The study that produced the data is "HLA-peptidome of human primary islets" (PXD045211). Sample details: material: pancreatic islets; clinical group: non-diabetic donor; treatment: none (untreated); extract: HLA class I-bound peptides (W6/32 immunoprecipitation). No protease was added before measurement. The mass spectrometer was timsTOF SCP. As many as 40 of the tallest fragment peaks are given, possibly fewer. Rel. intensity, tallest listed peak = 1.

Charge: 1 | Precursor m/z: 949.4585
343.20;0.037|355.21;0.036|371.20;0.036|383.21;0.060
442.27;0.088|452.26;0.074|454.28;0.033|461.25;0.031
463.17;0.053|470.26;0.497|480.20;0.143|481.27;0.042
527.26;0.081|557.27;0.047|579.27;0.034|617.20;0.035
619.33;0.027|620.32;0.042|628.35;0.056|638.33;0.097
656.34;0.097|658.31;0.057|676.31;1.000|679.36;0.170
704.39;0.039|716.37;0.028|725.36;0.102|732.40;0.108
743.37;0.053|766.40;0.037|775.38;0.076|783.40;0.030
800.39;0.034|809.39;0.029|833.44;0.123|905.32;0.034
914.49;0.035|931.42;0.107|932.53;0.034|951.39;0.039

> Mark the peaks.
y4 (480.20) | y5 +V (579.27) | y6 +P (676.31) | y7 +V (775.38) | b4 (371.20) | b5 +V (470.26) | b6 +W (656.34) | b7 +S (743.37) | b8 +G (800.39) | y6-18 (658.31) | b5-18 (452.26) | b6-18 (638.33) | b7-18 (725.36) | a4 (343.20) | a5 (442.27) | a6 (628.35) | prec-18 (931.42) | internal PVW (383.21) | internal PVWSG (527.26)

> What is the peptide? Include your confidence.
SSVPVWSGM
Est. probability: 99%

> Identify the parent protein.
L-lactate dehydrogenase A chain (LDHA, P00338), residues 196 to 204.